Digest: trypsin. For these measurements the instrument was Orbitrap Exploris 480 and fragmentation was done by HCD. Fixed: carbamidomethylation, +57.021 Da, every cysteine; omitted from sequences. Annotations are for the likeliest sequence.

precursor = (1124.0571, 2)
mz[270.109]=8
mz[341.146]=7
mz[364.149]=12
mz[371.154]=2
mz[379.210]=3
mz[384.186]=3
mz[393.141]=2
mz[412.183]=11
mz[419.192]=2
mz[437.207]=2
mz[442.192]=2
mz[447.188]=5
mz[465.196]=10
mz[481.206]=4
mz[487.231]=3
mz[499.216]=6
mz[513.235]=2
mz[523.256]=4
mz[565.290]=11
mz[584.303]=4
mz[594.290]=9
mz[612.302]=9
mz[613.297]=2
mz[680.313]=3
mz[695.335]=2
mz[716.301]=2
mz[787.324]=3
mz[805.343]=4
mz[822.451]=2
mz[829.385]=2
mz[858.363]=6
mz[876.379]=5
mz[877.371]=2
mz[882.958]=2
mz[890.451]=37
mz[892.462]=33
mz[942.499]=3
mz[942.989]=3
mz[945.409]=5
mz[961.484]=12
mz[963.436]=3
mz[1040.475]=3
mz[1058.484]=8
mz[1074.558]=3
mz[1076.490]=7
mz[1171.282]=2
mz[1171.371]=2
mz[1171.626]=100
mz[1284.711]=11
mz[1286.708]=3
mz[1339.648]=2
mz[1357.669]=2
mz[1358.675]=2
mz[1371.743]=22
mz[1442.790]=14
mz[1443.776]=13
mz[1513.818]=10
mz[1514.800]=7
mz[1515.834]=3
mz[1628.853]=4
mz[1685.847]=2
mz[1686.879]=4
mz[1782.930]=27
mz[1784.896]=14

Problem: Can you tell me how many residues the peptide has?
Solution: Number of residues: 21.

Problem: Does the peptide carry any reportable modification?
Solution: No, nothing to report.

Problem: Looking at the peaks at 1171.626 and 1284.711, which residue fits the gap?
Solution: Measured gap 113.085 versus residue mass 113.084: a match to leucine or isoleucine (L/I).

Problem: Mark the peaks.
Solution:
270.11 PGD internal
341.15 PGDA internal
364.15 b3
371.15 TPGD internal
379.21 y3
412.18 PGDAA internal
447.19 b4-H2O
465.20 b4
499.22 PGDAAS internal
565.29 y4
680.31 y5
716.30 b7-H2O
787.32 b8-H2O
805.34 b8
858.36 b9-H2O
876.38 b9
882.96 y17-H2O^2+
890.45 y7
942.50 y18^2+
945.41 b10-H2O
961.48 y8
1058.48 b11-H2O
1074.56 y9
1076.49 b11
1171.63 y10
1284.71 y11
1339.65 b14-H2O
1357.67 b14
1358.68 b14 13C
1371.74 y12
1442.79 y13
1513.82 y14
1628.85 y15
1685.85 y16
1782.93 y17

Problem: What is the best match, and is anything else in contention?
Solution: TDFTPGDAASLPLAPLDWFGR [secure]

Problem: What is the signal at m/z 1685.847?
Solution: m/z: 1685.847 | Ion: y16 | Description: the last 16 residues (GDAASLPLAPLDWFGR), charge 1+

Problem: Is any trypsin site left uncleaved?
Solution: Count: 0.

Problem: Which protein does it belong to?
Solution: DUF3445 domain-containing protein (MXAN_7111, Q1CWJ9), residues 103 to 123.

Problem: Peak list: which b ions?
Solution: b3, b4, b8, b9, b11 and b14.